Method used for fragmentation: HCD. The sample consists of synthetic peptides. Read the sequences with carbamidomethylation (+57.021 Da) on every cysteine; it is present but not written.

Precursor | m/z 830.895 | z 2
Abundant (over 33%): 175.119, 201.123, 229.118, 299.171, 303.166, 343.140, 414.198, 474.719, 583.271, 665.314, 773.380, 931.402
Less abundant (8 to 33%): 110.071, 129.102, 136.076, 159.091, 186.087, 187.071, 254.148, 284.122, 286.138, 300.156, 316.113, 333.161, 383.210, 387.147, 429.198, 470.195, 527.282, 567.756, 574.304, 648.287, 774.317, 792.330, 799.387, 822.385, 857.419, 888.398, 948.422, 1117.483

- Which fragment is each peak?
  175.119,y1 +R
665.314,y5
948.422,y8 +PAD
474.719,y8++
567.756,y9++ +W
773.380,y13++
229.118,b2 +DL
286.138,b3 +G
414.198,b4 +Q
527.282,b5 +L
648.287,y5-NH3
931.402,y8-NH3
1117.483,y9-NH3
201.123,a2
822.385,prec-NH3++
186.087,int. GQ
187.071,int. AD
284.122,int. PAD
299.171,int. LGQ
159.091,W immonium

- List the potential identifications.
  DLGQLWPADSSCRR
Confidence: secure
Also possible: none

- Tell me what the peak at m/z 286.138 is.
  m/z 286.138 is b3: the first 3 residues (DLG), charge 1+.

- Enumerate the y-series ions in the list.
  y1, y5, y8, y9 and y13.